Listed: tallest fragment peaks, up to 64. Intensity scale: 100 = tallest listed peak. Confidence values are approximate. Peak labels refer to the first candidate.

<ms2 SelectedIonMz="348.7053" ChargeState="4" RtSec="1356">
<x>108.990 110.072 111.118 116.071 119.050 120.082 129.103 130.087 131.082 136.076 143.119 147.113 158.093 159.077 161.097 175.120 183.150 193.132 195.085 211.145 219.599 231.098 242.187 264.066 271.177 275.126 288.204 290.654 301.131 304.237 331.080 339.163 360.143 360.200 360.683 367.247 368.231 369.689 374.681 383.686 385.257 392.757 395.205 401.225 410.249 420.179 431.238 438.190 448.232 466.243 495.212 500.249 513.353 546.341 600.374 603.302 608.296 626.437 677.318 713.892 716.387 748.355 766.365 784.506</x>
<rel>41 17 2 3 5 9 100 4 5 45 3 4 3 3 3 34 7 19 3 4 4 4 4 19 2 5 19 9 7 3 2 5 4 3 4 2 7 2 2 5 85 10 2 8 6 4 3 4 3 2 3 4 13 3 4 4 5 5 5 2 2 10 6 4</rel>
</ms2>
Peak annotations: 175.120: y1 +R, 288.204: y2 +I, 385.257: y3 +P, 193.132: y3^2+, 513.353: y4 +K, 626.437: y5 +L, 784.506: y7 +SA, 392.757: y7^2+, 546.341: y10^2+ +HGL, 410.249: y11^3+ +H, 301.131: b2 +YH, 438.190: b3 +H, 219.599: b3^2+, 495.212: b4 +G, 608.296: b5 +L, 766.365: b7 +SA, 383.686: b7^2+, 158.093: y1-NH3, 271.177: y2-NH3, 367.247: y3-H2O, 368.231: y3-NH3, 420.179: b3-H2O, 677.318: b6-H2O, 339.163: b6-H2O^2+, 748.355: b7-H2O, 374.681: b7-H2O^2+, 131.082: internal SA-CO, 159.077: internal SA, 183.150: internal PI-CO, 211.145: internal PI, 242.187: internal LK, 275.126: internal HH, 395.205: internal HGLS, 110.072: Imm-H, 136.076: Imm-Y
Candidate: YHHGLSALKPIR
Conf.: confident, 99%
PTMs: none; Theoretical neutral mass: 1390.7834 Da; Error: +6.3 ppm; Explained intensity: 59%; Taxon: Homo sapiens; Measured neutral mass: 1390.792 Da; Stretches of unproven order: S6-A7

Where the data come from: The sample material stems from Homo sapiens. Sample conditions: strain: HEK293; material: cells; fraction: 13. Proteins were proteolysed with trypsin. Fragmentation: HCD.